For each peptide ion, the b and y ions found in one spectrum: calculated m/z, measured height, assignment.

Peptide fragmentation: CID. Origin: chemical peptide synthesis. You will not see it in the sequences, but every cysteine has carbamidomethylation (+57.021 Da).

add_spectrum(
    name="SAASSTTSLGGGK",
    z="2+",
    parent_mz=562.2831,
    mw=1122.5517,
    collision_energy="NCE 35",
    ms2={159.076: (2, "b2"), 204.134: (2, "y2"), 230.114: (27, "b3"), 261.156: (16, "y3"), 317.146: (32, "b4"), 318.177: (39, "y4"), 404.178: (16, "b5"), 431.261: (23, "y5"), 483.249: (91, "y11++"), 505.225: (16, "b6"), 518.293: (52, "y6"), 606.273: (11, "b7"), 619.341: (66, "y7"), 693.305: (7, "b8"), 720.389: (84, "y8"), 806.389: (11, "b9"), 807.421: (95, "y9"), 863.411: (9, "b10"), 894.453: (100, "y10"), 920.432: (5, "b11"), 965.490: (75, "y11")}
)

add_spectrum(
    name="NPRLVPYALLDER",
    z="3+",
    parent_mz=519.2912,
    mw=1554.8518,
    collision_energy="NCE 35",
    ms2={175.119: (5, "y1"), 241.148: (3, "b4++"), 266.640: (3, "y4++"), 290.682: (16, "b5++"), 304.162: (14, "y2"), 323.182: (11, "y5++"), 339.208: (9, "b6++"), 358.701: (12, "y6++"), 368.204: (3, "b3"), 419.188: (53, "y3"), 420.740: (18, "b7++"), 440.232: (3, "y7++"), 456.259: (46, "b8++"), 481.288: (15, "b4"), 488.759: (70, "y8++"), 512.801: (100, "b9++"), 532.273: (68, "y4"), 538.293: (3, "y9++"), 569.343: (49, "b10++"), 580.357: (39, "b5"), 594.835: (2, "y10++"), 626.856: (9, "b11++"), 645.357: (27, "y5"), 672.885: (2, "y11++"), 691.377: (5, "b12++"), 716.394: (11, "y6"), 840.473: (8, "b7"), 879.457: (2, "y7"), 911.510: (13, "b8"), 976.510: (17, "y8"), 1024.594: (4, "b9")}
)

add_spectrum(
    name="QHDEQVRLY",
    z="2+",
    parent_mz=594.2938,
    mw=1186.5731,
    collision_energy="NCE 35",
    ms2={182.081: (12, "y1"), 266.125: (8, "b2"), 295.165: (24, "y2"), 381.152: (4, "b3"), 447.215: (6, "b7++"), 451.266: (100, "y3"), 461.735: (4, "y7++"), 503.757: (74, "b8++"), 510.194: (6, "b4"), 530.265: (20, "y8++"), 550.335: (40, "y4"), 678.393: (34, "y5"), 737.321: (10, "b6"), 807.436: (30, "y6"), 893.422: (4, "b7"), 922.463: (62, "y7"), 1006.506: (22, "b8")}
)

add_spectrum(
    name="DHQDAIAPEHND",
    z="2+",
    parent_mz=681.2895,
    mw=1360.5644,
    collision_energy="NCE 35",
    ms2={248.088: (3, "y2"), 253.093: (17, "b2"), 381.152: (13, "b3"), 385.147: (14, "y3"), 496.179: (16, "b4"), 514.189: (5, "y4"), 555.247: (2, "y10++"), 557.749: (12, "b10++"), 567.216: (28, "b5"), 611.242: (100, "y5"), 614.771: (27, "b11++"), 623.776: (32, "y11++"), 751.337: (80, "b7"), 795.363: (14, "y7"), 848.390: (1, "b8"), 866.400: (15, "y8"), 977.432: (8, "b9"), 981.427: (18, "y9"), 1109.486: (16, "y10"), 1114.491: (3, "b10")}
)

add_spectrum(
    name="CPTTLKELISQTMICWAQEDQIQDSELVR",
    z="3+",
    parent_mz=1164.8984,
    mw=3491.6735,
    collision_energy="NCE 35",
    ms2={359.138: (1, "b3"), 387.271: (9, "y3"), 415.707: (1, "b7++"), 423.719: (1, "y7++"), 460.186: (5, "b4"), 472.250: (2, "b8++"), 516.314: (12, "y4"), 544.291: (5, "y9++"), 572.308: (2, "b10++"), 573.270: (5, "b5"), 601.804: (5, "y10++"), 603.346: (28, "y5"), 636.337: (2, "b11++"), 666.326: (2, "y11++"), 686.861: (3, "b12++"), 701.365: (6, "b6"), 718.373: (41, "y6"), 730.355: (11, "y12++"), 752.381: (9, "b13++"), 765.873: (7, "y13++"), 808.923: (5, "b14++"), 830.408: (13, "b7"), 846.432: (100, "y7"), 858.913: (6, "y14++"), 888.938: (5, "b15++"), 938.928: (13, "y15++"), 943.492: (26, "b8"), 959.516: (39, "y8"), 981.978: (18, "b16++"), 995.470: (26, "y16++"), 1017.496: (15, "b17++"), 1056.576: (74, "b9"), 1060.991: (11, "y17++"), 1081.526: (13, "b18++"), 1087.574: (33, "y9"), 1111.514: (8, "y18++"), 1143.608: (36, "b10"), 1146.047: (21, "b19++"), 1175.544: (4, "y19++"), 1202.601: (56, "y10"), 1203.561: (49, "b20++"), 1219.060: (19, "y20++"), 1267.590: (20, "b21++"), 1271.666: (25, "b11"), 1275.602: (25, "y21++"), 1324.132: (22, "b22++"), 1331.644: (41, "y11"), 1372.714: (15, "b12"), 1388.161: (14, "b23++"), 1396.665: (8, "y23++"), 1445.675: (15, "b24++"), 1459.702: (45, "y12"), 1460.713: (37, "y24++"), 1489.191: (9, "b25++"), 1503.755: (14, "b13"), 1517.255: (8, "y25++"), 1530.740: (40, "y13"), 1553.712: (22, "b26++"), 1567.778: (3, "y26++"), 1610.254: (29, "b27++"), 1616.839: (29, "b14"), 1618.302: (19, "y27++"), 1659.788: (27, "b28++"), 1666.829: (3, "y28++"), 1716.819: (10, "y14"), 1776.869: (9, "b15"), 1876.849: (15, "y15"), 1962.949: (3, "b16"), 1989.933: (3, "y16")}
)

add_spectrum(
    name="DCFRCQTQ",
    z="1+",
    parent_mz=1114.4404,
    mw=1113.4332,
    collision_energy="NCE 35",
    ms2={536.213: (1, "y4"), 579.234: (5, "b4"), 692.314: (1, "y5"), 739.265: (2, "b5"), 839.383: (5, "y6"), 867.324: (3, "b6"), 968.371: (9, "b7"), 999.414: (100, "y7")}
)

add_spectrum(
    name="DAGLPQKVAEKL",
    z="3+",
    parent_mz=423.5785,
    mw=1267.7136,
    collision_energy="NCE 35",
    ms2={187.071: (50, "b2"), 244.093: (13, "b3"), 260.197: (2, "y2"), 344.224: (2, "y6++"), 355.695: (6, "b7++"), 357.177: (10, "b4"), 389.239: (9, "y3"), 405.229: (13, "b8++"), 454.230: (2, "b5"), 456.779: (37, "y8++"), 460.277: (36, "y4"), 513.321: (3, "y9++"), 541.832: (64, "y10++"), 559.345: (100, "y5"), 569.317: (1, "b11++"), 577.351: (1, "y11++"), 582.288: (2, "b6")}
)

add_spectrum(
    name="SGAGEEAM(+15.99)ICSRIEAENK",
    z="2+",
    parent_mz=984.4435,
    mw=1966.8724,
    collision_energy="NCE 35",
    ms2={390.198: (7, "y3"), 402.162: (7, "b5"), 461.235: (46, "y4"), 531.205: (21, "b6"), 590.278: (25, "y5"), 602.242: (7, "b7"), 610.309: (7, "y10++"), 633.266: (4, "b12++"), 683.826: (7, "y11++"), 703.362: (25, "y6"), 719.345: (11, "y12++"), 749.277: (14, "b8"), 754.329: (14, "b14++"), 783.866: (43, "y13++"), 789.848: (11, "b15++"), 848.387: (18, "y14++"), 854.369: (29, "b16++"), 859.463: (14, "y7"), 862.361: (32, "b9"), 876.898: (39, "y15++"), 911.391: (100, "b17++"), 912.417: (43, "y16++"), 940.927: (64, "y17++"), 946.495: (43, "y8"), 1022.392: (7, "b10"), 1106.526: (71, "y9"), 1109.424: (7, "b11"), 1219.610: (68, "y10"), 1265.525: (18, "b12"), 1366.645: (18, "y11"), 1378.609: (46, "b13"), 1437.682: (25, "y12"), 1507.652: (96, "b14"), 1566.725: (14, "y13"), 1578.689: (43, "b15"), 1707.731: (82, "b16"), 1821.774: (14, "b17")}
)

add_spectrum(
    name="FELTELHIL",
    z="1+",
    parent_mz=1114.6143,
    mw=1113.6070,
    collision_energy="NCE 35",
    ms2={382.245: (3, "y3"), 495.329: (2, "y4"), 725.419: (1, "y6"), 733.377: (4, "b6"), 838.503: (5, "y7"), 870.436: (54, "b7"), 983.520: (100, "b8")}
)

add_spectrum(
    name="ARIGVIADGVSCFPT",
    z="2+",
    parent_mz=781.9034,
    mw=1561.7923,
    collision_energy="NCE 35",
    ms2={341.230: (1, "b3"), 364.187: (12, "y3"), 497.319: (8, "b5"), 524.217: (3, "y4"), 600.314: (3, "b12++"), 610.404: (18, "b6"), 611.249: (15, "y5"), 673.848: (27, "b13++"), 681.441: (13, "b7"), 710.318: (2, "y6"), 722.374: (13, "b14++"), 767.339: (9, "y7"), 796.468: (20, "b8"), 853.489: (3, "b9"), 882.366: (6, "y8"), 952.557: (45, "b10"), 953.403: (26, "y9"), 1039.589: (11, "b11"), 1066.487: (8, "y10"), 1199.620: (23, "b12"), 1222.577: (1, "y12"), 1335.661: (3, "y13"), 1346.688: (100, "b13")}
)

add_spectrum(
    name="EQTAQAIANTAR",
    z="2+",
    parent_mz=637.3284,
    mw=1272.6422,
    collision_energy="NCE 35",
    ms2={246.156: (5, "y2"), 258.108: (4, "b2"), 323.188: (8, "y6++"), 347.204: (11, "y3"), 359.156: (1, "b3"), 430.193: (2, "b4"), 458.254: (1, "y9++"), 461.247: (35, "y4"), 508.778: (5, "y10++"), 532.284: (100, "y5"), 558.252: (5, "b5"), 629.289: (10, "b6"), 645.368: (40, "y6"), 716.405: (50, "y7"), 742.373: (13, "b7"), 813.410: (6, "b8"), 844.464: (36, "y8"), 915.501: (9, "y9"), 927.453: (3, "b9"), 1016.548: (16, "y10"), 1028.501: (3, "b10"), 1099.538: (2, "b11")}
)

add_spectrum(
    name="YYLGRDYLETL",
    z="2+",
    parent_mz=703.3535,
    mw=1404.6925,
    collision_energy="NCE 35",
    ms2={233.150: (31, "y2"), 327.134: (18, "b2"), 362.192: (8, "y3"), 440.218: (6, "b3"), 466.219: (2, "b7++"), 475.276: (8, "y4"), 497.239: (4, "b4"), 522.761: (8, "b8++"), 587.282: (29, "b9++"), 621.822: (6, "y10++"), 637.806: (92, "b10++"), 638.340: (29, "y5"), 653.341: (8, "b5"), 768.367: (4, "b6"), 931.431: (18, "b7"), 966.489: (12, "y8"), 1044.515: (45, "b8"), 1079.573: (31, "y9"), 1173.557: (100, "b9")}
)

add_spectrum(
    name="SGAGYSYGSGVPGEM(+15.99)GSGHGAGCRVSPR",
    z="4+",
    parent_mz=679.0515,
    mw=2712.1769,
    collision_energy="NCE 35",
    ms2={273.119: (2, "b4"), 436.183: (5, "b5"), 480.246: (2, "y9++"), 482.223: (2, "y14+++"), 523.215: (2, "b6"), 577.286: (100, "y11++"), 609.618: (4, "y18+++"), 620.802: (3, "y12++"), 649.313: (3, "y13++"), 657.635: (11, "y20+++"), 722.830: (3, "y14++"), 730.997: (23, "y22+++"), 760.008: (15, "y23+++"), 787.352: (1, "y15++"), 814.362: (7, "y24+++"), 814.678: (5, "b26+++"), 815.862: (2, "y16++"), 830.332: (1, "b9"), 833.369: (15, "y25+++"), 857.048: (1, "y26+++"), 864.389: (62, "y17++"), 887.353: (1, "b10"), 913.923: (1, "y18++"), 942.434: (2, "y19++"), 986.421: (6, "b11"), 1014.460: (3, "y21++")}
)

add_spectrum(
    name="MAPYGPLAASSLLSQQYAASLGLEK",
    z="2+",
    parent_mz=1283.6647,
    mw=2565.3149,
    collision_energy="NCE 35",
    ms2={446.261: (4, "y4"), 559.345: (3, "y5"), 646.377: (10, "y6"), 717.414: (7, "y7"), 730.359: (2, "b7"), 788.451: (9, "y8"), 801.396: (6, "b8"), 872.433: (7, "b9"), 951.515: (9, "y9"), 959.466: (3, "b10"), 1024.057: (2, "y20++"), 1046.498: (3, "b11"), 1052.568: (8, "y21++"), 1079.573: (10, "y10"), 1159.582: (8, "b12"), 1182.626: (100, "y23++"), 1207.632: (9, "y11"), 1218.145: (2, "y24++"), 1272.666: (7, "b13"), 1294.664: (32, "y12"), 1359.698: (5, "b14"), 1407.748: (21, "y13"), 1487.756: (5, "b15"), 1520.832: (12, "y14"), 1607.864: (11, "y15"), 1615.815: (5, "b16"), 1694.896: (18, "y16"), 1765.933: (21, "y17"), 1778.878: (7, "b17"), 1836.970: (10, "y18"), 1849.915: (7, "b18"), 1920.952: (8, "b19")}
)